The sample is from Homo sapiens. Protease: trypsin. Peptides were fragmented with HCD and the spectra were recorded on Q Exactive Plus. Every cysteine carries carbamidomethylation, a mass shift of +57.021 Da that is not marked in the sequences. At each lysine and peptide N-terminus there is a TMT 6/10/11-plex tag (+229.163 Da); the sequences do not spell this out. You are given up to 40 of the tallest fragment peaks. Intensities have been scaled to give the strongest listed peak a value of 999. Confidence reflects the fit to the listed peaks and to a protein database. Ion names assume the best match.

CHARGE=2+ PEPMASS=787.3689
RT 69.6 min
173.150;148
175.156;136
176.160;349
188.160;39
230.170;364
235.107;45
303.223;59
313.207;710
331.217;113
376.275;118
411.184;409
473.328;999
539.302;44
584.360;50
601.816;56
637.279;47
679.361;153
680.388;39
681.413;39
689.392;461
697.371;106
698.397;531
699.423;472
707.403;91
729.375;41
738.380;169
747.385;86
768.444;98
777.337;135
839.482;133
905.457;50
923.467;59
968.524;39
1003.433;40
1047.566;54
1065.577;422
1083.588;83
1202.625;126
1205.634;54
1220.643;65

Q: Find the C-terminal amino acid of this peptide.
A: K (lysine).

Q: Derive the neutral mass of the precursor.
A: Neutral mass: 1572.723 Da; formula: (m/z − 1.00728) × 2.

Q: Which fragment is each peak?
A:
ion	m/z
y1+	376.275
y2+	473.328
y4+	699.423
b1+	411.184
b3+	637.279
y3-H2O+	584.360
y4-H2O+	681.413
y5-H3PO4+	768.444
y6-H3PO4+	839.482
y7-H3PO4+	968.524
y8-H3PO4+	1065.577
b3-H3PO4+	539.302
b5-H3PO4+	777.337
b7-H3PO4+	1003.433
precursor-H3PO4++	738.380
tag ion	230.170

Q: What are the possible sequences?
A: T(+79.97)PEAS(+79.97)PEPK (confidence 0.99)

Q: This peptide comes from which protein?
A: 26S proteasome non-ATPase regulatory subunit 1 (PSMD1, Q99460), residues 311 to 319.

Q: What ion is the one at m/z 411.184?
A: The ion at m/z 411.184 is b1+, corresponding to the first residue (T), charge 1+.